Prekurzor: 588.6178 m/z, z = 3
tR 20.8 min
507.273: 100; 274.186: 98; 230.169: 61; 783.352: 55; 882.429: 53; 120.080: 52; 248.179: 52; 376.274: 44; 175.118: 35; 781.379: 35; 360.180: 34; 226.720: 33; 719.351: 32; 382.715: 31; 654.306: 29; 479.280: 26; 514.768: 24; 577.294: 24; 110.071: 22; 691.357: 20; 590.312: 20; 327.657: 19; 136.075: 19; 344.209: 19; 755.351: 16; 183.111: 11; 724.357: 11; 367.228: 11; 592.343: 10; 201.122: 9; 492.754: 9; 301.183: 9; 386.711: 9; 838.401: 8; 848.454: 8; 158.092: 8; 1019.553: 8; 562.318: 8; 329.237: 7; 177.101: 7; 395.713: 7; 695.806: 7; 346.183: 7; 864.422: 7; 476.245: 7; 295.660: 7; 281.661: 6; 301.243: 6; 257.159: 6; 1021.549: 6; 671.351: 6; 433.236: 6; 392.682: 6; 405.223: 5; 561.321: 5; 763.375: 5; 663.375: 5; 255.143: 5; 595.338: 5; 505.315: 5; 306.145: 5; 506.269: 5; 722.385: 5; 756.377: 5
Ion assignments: 175.118 = y1 +R | 274.186 = y2 +V | 476.245 = y4 +SD | 577.294 = y5 +T | 724.357 = y6 +F | 781.379 = y7 +G | 344.209 = b2 +[TMT6plex]-GG | 507.273 = b3 +Y | 654.306 = b4 +M[Oxidation] | 783.352 = b5 +E | 882.429 = b6 +V | 158.092 = y1-NH3 | 257.159 = y2-NH3 | 763.375 = y7-H2O | 590.312 = b4-CH4SO | 719.351 = b5-CH4SO | 479.280 = a3 | 755.351 = a5 | 183.111 = internal VT-H2O | 201.122 = internal VT | 306.145 = internal TGF | 120.080 = imm(F) | 136.075 = imm(Y) | 230.169 = intact tag
Top candidate: [TMT6plex]-GGYM[Oxidation]EVTGFTSDVR
Match probability: 0.99
Competing matches: none in contention
Mods: a TMT 6/10/11-plex tag on the N-terminus and oxidation on M4
Calculated mass: 1762.8399 Da
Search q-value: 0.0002
Observed mass: 1762.832 Da
Stretches of unproven order: G1-G2, S11-D12

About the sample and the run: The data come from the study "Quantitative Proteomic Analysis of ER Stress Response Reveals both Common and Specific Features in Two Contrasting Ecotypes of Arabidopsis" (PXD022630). The biological material was derived from Arabidopsis thaliana. Proteolysis: trypsin. Instrument: Q Exactive, HCD.